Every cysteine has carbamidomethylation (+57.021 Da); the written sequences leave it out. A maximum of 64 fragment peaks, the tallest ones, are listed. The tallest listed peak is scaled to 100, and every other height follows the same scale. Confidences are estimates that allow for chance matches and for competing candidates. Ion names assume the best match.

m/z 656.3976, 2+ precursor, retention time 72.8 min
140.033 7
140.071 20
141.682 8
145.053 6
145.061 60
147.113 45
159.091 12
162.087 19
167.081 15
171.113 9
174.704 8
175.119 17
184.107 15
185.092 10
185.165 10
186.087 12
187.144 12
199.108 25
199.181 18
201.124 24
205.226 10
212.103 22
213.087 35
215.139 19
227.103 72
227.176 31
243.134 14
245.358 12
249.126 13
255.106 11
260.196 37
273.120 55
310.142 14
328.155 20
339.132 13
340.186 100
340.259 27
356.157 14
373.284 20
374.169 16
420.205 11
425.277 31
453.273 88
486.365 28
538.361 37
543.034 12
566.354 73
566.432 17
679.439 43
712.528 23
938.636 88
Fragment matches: y1 147.113 | y2 260.196 | y3 373.284 | y4 486.365 | y6 712.528 | y8 938.636 | b2 145.061 | b3 273.120 | b4 374.169 | b3-18 255.106 | b4-18 356.157 | int(PEL) 340.186 | int(LLL) 340.259 | int(PELL) 453.273 | int(PELLL) 566.354 | int(PELLLL) 679.439
Top hit: SGQTPELLLLLK, confident, 99%
Chemical formula: C60H106N14O18 | Mass error: -0.2 ppm | Matched intensity: 54% | Backbone bonds with an ion: 8 of 11 | Organism: Madurella mycetomatis | Measured neutral mass: 1310.781 Da | Residues the ladder does not order: S1-G2, P5-E6

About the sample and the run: This sample is of Madurella mycetomatis origin. Experimental condition: strain: MM55; material: mycelia; treatment: iron limitation; time: 7 days; medium: iron-deplete yeast nitrogen base with glucose and glutamine, pH 6.5; extract: SDS lysate, FASP tryptic digest. Proteins were subjected to digestion with trypsin. Instrument: Q Exactive; fragmentation: HCD.